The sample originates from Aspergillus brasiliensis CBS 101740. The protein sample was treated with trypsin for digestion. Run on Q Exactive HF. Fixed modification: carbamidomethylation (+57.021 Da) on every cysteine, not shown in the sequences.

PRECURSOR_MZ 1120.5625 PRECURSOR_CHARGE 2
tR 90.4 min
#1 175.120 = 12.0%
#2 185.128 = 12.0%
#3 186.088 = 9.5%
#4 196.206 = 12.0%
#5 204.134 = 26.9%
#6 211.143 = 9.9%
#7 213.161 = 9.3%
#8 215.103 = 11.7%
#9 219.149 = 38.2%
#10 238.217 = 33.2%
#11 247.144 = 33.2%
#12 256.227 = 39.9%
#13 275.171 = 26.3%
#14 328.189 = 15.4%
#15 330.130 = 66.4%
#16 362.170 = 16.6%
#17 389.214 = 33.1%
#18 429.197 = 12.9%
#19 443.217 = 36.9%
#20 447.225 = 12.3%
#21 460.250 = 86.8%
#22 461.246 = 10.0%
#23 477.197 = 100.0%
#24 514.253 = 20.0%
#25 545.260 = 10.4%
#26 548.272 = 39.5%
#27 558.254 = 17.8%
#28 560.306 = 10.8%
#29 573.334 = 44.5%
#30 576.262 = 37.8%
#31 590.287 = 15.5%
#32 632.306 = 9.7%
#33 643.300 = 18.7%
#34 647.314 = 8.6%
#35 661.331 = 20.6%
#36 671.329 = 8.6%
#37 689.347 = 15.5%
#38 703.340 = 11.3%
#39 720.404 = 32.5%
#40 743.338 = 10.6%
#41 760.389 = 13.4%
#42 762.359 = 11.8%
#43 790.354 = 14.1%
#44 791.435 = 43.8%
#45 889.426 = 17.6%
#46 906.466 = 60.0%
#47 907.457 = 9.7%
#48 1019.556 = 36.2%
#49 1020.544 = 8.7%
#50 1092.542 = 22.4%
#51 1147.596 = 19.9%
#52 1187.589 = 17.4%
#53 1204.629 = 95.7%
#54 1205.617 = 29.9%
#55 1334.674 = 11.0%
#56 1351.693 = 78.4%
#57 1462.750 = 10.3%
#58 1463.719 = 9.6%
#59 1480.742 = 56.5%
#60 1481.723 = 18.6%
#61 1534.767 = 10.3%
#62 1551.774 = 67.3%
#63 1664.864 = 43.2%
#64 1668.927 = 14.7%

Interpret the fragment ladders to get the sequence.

Neutral precursor mass: 2239.110 Da, from m/z 1120.5625 at charge 2+.

y-ion series, C-terminus onward, starting at 19.018 (water plus a proton):
y2 204.134: +185.116 = a gap (could be G + K, in either order)
y3 275.171: +71.037 = A
y4 389.214: +114.043 = N
y5 460.250: +71.036 = A
y6 573.334: +113.084 = L/I
y7 720.404: +147.070 = F
y8 791.435: +71.031 = A
y9 906.466: +115.031 = D
y10 1019.556: +113.090 = L/I
y11 1147.596: +128.040 = Q
y12 1204.629: +57.033 = G
y13 1351.693: +147.064 = F
y14 1480.742: +129.049 = E
y15 1551.774: +71.032 = A
y16 1664.864: +113.090 = L/I
Interval from the last y ion to the full peptide (MH+): 575.25 = an open gap

b ladder, starting at 1.007 for a proton, read from the N-terminus:
b2 247.144: +246.137 = a gap (could be F + V, in either order)
b3 362.170: +115.026 = D
b4 477.197: +115.027 = D
b5 576.262: +99.065 = V
b6 689.347: +113.085 = L/I
b7 760.389: +71.042 = A
b8 889.426: +129.037 = E
b? 1334.674: +445.248 = an open gap

The steps fix {246.137}DDVLAEFGQLDAFLANA{185.116}, where a mass stands for residues that they leave open. Any L could be I.

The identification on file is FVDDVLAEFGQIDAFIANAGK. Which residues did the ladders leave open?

FV weighs 246.137, for the gap of 246.137.
GK weighs 185.116, for the gap of 185.116.
Calculated mass 2239.116 Da; observed 2239.110 Da.

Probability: 99%
Marked peaks:
- 185.128: internal LA
- 186.088: internal GQ
- 204.134: y2
- 213.161: internal VL
- 215.103: internal VD
- 219.149: a2
- 247.144: b2
- 275.171: y3
- 328.189: internal DVL
- 330.130: internal VDD
- 362.170: b3
- 389.214: y4
- 429.197: internal VDDV
- 443.217: y5-NH3
- 447.225: internal IDAF
- 460.250: y5
- 477.197: b4
- 548.272: a5
- 558.254: b5-H2O
- 573.334: y6
- 576.262: b5
- 689.347: b6
- 720.404: y7
- 760.389: b7
- 791.435: y8
- 889.426: b8
- 906.466: y9
- 1019.556: y10
- 1147.596: y11
- 1187.589: y12-NH3
- 1204.629: y12
- 1334.674: b12
- 1351.693: y13
- 1462.750: y14-H2O
- 1463.719: y14-NH3
- 1480.742: y14
- 1534.767: y15-NH3
- 1551.774: y15
- 1664.864: y16